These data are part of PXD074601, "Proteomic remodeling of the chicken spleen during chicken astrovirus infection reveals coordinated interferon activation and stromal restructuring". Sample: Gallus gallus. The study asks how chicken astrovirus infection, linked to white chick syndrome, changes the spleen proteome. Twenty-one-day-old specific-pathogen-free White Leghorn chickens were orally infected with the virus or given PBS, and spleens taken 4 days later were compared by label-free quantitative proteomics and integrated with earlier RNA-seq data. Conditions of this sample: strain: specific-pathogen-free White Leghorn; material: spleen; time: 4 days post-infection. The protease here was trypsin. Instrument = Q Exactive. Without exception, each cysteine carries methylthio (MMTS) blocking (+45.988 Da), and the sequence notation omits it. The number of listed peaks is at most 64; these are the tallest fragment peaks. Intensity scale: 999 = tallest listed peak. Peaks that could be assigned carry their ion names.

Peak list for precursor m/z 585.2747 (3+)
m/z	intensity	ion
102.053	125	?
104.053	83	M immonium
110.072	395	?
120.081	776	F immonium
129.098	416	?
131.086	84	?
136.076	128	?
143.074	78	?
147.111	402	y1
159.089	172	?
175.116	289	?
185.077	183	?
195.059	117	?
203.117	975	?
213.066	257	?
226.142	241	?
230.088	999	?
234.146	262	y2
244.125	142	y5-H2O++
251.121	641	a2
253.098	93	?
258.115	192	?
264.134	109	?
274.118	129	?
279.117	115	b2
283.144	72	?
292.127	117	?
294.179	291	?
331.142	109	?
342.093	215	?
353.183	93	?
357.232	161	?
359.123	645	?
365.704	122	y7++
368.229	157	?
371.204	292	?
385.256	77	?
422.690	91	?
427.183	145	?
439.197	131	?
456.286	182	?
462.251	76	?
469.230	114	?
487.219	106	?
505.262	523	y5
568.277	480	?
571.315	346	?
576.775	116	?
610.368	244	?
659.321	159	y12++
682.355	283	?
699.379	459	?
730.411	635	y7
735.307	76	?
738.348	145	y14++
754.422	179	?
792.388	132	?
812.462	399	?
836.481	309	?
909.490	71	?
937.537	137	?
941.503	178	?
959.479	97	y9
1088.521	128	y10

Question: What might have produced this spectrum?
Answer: FMSATQENDPKPSSSK
Estimated probability: 99%
Runners-up: none

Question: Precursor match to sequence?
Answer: Compared with the calculated m/z (585.2736), the error amounts to +1.9 ppm.

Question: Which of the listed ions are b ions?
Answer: b2.

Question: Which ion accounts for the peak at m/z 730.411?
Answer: The ion at m/z 730.411 is y7, corresponding to the last 7 residues (PKPSSSK), charge 1+.